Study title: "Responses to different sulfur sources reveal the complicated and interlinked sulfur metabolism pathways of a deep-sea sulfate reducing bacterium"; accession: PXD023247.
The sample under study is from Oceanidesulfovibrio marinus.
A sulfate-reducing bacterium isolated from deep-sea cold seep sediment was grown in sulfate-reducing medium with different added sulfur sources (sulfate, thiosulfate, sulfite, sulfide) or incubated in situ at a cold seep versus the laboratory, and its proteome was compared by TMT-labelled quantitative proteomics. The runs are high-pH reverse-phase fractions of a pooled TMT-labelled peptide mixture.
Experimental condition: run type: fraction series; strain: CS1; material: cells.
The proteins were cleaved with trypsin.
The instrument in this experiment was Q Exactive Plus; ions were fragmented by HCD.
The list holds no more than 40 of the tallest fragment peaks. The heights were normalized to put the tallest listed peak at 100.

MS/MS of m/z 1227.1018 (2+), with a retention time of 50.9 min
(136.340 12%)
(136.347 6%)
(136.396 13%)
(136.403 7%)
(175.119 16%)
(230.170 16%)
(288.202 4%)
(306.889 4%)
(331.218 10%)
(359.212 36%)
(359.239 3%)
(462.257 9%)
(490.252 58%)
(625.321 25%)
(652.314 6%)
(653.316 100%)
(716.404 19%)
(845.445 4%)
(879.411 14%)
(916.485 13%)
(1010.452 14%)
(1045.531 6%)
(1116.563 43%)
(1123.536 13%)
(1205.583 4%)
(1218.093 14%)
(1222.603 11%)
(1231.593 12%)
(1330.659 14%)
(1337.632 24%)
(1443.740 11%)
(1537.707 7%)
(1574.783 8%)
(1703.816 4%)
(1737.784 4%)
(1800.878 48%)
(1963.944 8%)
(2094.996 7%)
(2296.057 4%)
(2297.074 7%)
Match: [+229.1629]-EMYPEMIVDAEAEGATQALR [confident]
Precursor error: +3.0 ppm; Explained intensity: 89%; Bonds covered: 16 of 19; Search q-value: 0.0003; Protein match: Rubrerythrin family protein (DQK91_17010, A0A6P1ZDZ5); Residues: 82-101; Neutral mass: 2452.189 Da
Peak labels:
ion	m/z
y1+ +R	175.119
y2+ +L	288.202
y3+ +A	359.239
y7+	716.404
y8+ +E	845.445
y9+ +A	916.485
y10+ +E	1045.531
y11+ +A	1116.563
y12+ +D	1231.593
y13+ +V	1330.659
y14+ +I	1443.740
y15+ +M	1574.783
y16+ +E	1703.816
y17+ +P	1800.878
y18+ +Y	1963.944
b1+ +[+229.1629]-E	359.212
b2+ +M	490.252
b3+ +Y	653.316
b5+ +PE	879.411
b6+ +M	1010.452
b7+ +I	1123.536
b8+ +V	1222.603
b9+ +D	1337.632
b11+ +AE	1537.707
b13+ +AE	1737.784
a1+	331.218
a2+	462.257
a3+	625.321
parent-H2O++	1218.093
cleaved tag	230.170